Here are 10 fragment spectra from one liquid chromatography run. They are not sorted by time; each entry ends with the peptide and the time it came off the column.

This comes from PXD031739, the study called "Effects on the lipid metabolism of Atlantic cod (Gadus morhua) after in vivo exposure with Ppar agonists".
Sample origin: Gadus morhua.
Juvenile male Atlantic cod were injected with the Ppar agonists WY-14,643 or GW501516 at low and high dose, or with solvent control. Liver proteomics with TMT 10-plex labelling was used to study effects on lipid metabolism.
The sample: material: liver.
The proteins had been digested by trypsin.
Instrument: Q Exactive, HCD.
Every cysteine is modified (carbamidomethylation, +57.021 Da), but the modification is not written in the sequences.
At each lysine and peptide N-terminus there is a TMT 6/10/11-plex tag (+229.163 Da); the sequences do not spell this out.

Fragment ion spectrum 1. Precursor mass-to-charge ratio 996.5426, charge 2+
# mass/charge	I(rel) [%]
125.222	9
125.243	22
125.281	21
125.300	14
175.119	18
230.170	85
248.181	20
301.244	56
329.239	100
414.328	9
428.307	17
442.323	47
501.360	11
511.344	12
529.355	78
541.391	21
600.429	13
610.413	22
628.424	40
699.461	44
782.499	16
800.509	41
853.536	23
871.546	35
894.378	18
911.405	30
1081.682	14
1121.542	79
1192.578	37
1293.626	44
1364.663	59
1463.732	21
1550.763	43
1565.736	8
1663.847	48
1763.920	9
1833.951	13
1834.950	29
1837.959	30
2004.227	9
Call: VLSVATAPLPSACFSSR
Reliability: almost certain, 99%
Matched peaks: 175.119 (y1); 230.170 (whole tag); 301.244 (a1); 329.239 (b1); 414.328 (a2); 442.323 (b2); 501.360 (a3); 511.344 (b3-H2O); 529.355 (b3); 600.429 (a4); 610.413 (b4-H2O); 628.424 (b4); 699.461 (b5); 782.499 (b6-H2O); 800.509 (b6); 853.536 (b7-H2O); 871.546 (b7); 894.378 (y8-NH3); 911.405 (y8); 1081.682 (b9); 1121.542 (y10); 1192.578 (y11); 1293.626 (y12); 1364.663 (y13); 1463.732 (y14); 1550.763 (y15); 1663.847 (y16)
Elution time: 72.1 minutes

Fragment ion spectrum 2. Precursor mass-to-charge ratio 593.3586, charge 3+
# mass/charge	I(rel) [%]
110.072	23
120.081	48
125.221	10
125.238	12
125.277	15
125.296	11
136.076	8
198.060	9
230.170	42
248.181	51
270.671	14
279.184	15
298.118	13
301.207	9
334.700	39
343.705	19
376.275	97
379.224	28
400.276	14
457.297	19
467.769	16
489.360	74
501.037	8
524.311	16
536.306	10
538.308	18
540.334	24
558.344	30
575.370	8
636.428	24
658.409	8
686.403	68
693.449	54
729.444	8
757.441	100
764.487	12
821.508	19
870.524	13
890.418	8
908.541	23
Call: AVGTQALSGAGFLK
Reliability: almost certain, 99%
Matched peaks: 120.081 (imm. F); 230.170 (whole tag); 301.207 (b1); 376.275 (y1); 400.276 (b2); 457.297 (b3); 489.360 (y2); 540.334 (b4-H2O); 558.344 (b4); 636.428 (y3); 658.409 (a5); 686.403 (b5); 693.449 (y4); 729.444 (a6); 757.441 (b6); 764.487 (y5); 821.508 (y6); 870.524 (b7); 908.541 (y7)
Elution time: 67.0 minutes

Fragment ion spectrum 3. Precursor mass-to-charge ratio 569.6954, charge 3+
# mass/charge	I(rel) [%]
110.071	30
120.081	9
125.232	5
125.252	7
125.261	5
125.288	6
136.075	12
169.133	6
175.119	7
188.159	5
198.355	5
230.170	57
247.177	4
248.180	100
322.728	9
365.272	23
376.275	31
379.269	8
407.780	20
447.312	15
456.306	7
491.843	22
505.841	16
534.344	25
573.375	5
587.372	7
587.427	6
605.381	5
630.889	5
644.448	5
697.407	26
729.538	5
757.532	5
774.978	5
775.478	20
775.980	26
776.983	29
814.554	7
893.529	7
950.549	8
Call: KGIGPVYSAK
Reliability: almost certain, 99%
Matched peaks: 136.075 (imm. Y); 230.170 (whole tag); 322.728 (b2 2+); 376.275 (y1); 379.269 (b3 2+); 407.780 (b4 2+); 447.312 (y2); 456.306 (b5 2+); 505.841 (b6 2+); 534.344 (y3); 587.372 (b7 2+); 587.427 (b1); 630.889 (b8 2+); 644.448 (b2); 697.407 (y4); 729.538 (a3); 757.532 (b3); 814.554 (b4); 893.529 (y6); 950.549 (y7)
Elution time: 38.8 minutes

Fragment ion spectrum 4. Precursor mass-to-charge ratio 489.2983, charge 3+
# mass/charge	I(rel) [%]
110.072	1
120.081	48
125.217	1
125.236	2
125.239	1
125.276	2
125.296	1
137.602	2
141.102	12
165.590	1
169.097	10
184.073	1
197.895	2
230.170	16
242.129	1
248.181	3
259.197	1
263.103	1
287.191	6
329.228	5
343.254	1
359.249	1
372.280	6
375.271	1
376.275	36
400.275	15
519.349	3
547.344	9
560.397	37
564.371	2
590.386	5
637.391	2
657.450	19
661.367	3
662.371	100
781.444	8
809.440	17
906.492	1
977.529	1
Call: GIFDFPALK
Reliability: almost certain, 99%
Matched peaks: 120.081 (imm. F); 141.102 (int. PA-CO); 169.097 (int. PA); 230.170 (whole tag); 259.197 (a1); 263.103 (int. FD); 287.191 (b1); 329.228 (y4 2+); 359.249 (y1-NH3); 372.280 (a2); 376.275 (y1); 400.275 (b2); 519.349 (a3); 547.344 (b3); 560.397 (y3); 657.450 (y4); 662.371 (b4); 781.444 (a5); 809.440 (b5); 906.492 (b6); 977.529 (b7)
Elution time: 81.0 minutes

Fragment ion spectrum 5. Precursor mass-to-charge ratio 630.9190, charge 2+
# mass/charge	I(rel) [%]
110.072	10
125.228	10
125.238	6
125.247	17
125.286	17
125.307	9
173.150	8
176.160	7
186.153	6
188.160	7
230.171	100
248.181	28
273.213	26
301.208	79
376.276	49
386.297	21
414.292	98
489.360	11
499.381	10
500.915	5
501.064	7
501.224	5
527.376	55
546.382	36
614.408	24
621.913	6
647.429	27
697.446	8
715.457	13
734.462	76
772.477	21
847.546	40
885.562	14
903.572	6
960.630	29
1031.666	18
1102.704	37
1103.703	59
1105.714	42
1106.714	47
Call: ALISTGLK
Reliability: almost certain, 99%
Matched peaks: 230.171 (whole tag); 273.213 (a1); 301.208 (b1); 376.276 (y1); 386.297 (a2); 414.292 (b2); 489.360 (y2); 499.381 (a3); 527.376 (b3); 546.382 (y3); 614.408 (b4); 621.913 (precursor-H2O 2+); 647.429 (y4); 697.446 (b5-H2O); 715.457 (b5); 734.462 (y5); 772.477 (b6); 847.546 (y6); 885.562 (b7); 960.630 (y7)
Elution time: 54.0 minutes

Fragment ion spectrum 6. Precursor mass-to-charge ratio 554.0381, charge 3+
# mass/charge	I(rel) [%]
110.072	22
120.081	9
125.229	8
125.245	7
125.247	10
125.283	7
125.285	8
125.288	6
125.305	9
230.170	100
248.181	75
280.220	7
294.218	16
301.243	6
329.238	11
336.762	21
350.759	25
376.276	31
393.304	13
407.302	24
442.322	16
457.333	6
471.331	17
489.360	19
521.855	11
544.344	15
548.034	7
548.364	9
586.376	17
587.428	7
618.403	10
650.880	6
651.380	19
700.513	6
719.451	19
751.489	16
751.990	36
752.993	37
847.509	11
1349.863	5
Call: KLIQTELK
Reliability: almost certain, 99%
Matched peaks: 230.170 (whole tag); 294.218 (b1 2+); 350.759 (b2 2+); 376.276 (y1); 407.302 (b3 2+); 471.331 (b4 2+); 489.360 (y2); 521.855 (b5 2+); 548.034 (precursor-H2O 3+); 548.364 (precursor-NH3 3+); 586.376 (b6 2+); 587.428 (b1); 618.403 (y3); 700.513 (b2); 719.451 (y4); 847.509 (y5)
Elution time: 45.9 minutes

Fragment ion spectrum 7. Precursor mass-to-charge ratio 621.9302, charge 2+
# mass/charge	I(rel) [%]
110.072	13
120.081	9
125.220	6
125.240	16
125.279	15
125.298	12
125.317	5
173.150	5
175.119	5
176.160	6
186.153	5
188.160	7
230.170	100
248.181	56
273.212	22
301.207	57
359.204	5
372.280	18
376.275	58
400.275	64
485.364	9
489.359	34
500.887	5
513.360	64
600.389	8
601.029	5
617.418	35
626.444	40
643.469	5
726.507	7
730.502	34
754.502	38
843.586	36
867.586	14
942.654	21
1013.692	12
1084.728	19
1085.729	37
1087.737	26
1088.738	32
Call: AVLLQLK
Reliability: highly likely, 85%
Alternatives: AVILQIK - less likely, 10%
The I/L forms fit the peaks equally well.
Matched peaks (best match): 230.170 (whole tag); 273.212 (a1); 301.207 (b1); 372.280 (a2); 376.275 (y1); 400.275 (b2); 485.364 (a3); 489.359 (y2); 513.360 (b3); 600.389 (y3-NH3); 617.418 (y3); 626.444 (b4); 726.507 (a5); 730.502 (y4); 754.502 (b5); 843.586 (y5); 867.586 (b6); 942.654 (y6)
Elution time: 65.6 minutes

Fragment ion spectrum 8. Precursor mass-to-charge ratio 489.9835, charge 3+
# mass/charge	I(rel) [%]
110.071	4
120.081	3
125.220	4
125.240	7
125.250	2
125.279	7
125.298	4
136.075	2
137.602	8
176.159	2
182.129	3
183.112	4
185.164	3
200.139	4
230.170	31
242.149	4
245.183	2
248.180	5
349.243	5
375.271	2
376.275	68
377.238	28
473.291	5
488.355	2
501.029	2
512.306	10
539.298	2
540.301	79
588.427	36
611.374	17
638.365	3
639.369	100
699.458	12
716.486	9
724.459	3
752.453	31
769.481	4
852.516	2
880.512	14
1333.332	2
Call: FYVIQVLK
Reliability: almost certain, 99%
Matched peaks: 120.081 (imm. F); 136.075 (imm. Y); 230.170 (whole tag); 242.149 (int. IQ); 245.183 (y2 2+); 349.243 (a1); 376.275 (y1); 377.238 (b1); 512.306 (a2); 540.301 (b2); 588.427 (y3); 611.374 (a3); 639.369 (b3); 699.458 (y4-NH3); 716.486 (y4); 724.459 (a4); 752.453 (b4); 852.516 (a5); 880.512 (b5)
Elution time: 79.2 minutes

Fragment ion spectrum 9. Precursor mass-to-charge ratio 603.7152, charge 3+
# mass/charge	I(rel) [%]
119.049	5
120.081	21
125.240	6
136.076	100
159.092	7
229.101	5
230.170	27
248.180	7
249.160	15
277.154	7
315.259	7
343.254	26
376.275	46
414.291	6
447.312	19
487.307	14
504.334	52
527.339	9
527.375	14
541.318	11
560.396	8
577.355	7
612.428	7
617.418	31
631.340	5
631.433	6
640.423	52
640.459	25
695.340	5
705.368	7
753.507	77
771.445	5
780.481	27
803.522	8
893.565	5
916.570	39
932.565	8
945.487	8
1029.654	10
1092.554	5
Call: IPSLIYLYLQK
Reliability: almost certain, 99%
Matched peaks: 136.076 (imm. Y); 230.170 (whole tag); 249.160 (int. IY-CO); 277.154 (int. IY); 315.259 (a1); 343.254 (b1); 376.275 (y1); 487.307 (y2-NH3); 504.334 (y2); 527.339 (b3); 612.428 (a4); 617.418 (y3); 640.423 (b4); 753.507 (b5); 780.481 (y4); 893.565 (y5); 916.570 (b6); 1029.654 (b7)
Elution time: 87.8 minutes

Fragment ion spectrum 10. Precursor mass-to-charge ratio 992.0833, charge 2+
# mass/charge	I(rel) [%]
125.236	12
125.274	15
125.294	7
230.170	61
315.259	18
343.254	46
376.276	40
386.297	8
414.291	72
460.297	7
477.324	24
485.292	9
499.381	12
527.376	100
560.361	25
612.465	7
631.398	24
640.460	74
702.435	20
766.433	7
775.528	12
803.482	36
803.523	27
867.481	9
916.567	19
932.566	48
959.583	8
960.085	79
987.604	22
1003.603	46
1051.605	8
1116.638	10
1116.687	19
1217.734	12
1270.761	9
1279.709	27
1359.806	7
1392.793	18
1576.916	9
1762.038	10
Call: LALLYEAITAAM[Oxidation]TK
Reliability: almost certain, 99%
Matched peaks: 230.170 (whole tag); 315.259 (a1); 343.254 (b1); 376.276 (y1); 386.297 (a2); 414.291 (b2); 460.297 (y2-NH3); 477.324 (y2); 499.381 (a3); 527.376 (b3); 560.361 (y3-CH4SO); 612.465 (a4); 631.398 (y4-CH4SO); 640.460 (b4); 702.435 (y5-CH4SO); 766.433 (y5); 775.528 (a5); 803.482 (y6-CH4SO); 803.523 (b5); 867.481 (y6); 916.567 (y7-CH4SO); 932.566 (b6); 960.085 (precursor-CH4SO 2+); 987.604 (y8-CH4SO); 1003.603 (b7); 1051.605 (y8); 1116.687 (b8); 1217.734 (b9); 1270.761 (b10-H2O); 1279.709 (y10-CH4SO); 1359.806 (b11); 1392.793 (y11-CH4SO); 1576.916 (y13-CH4SO)
Elution time: 90.4 minutes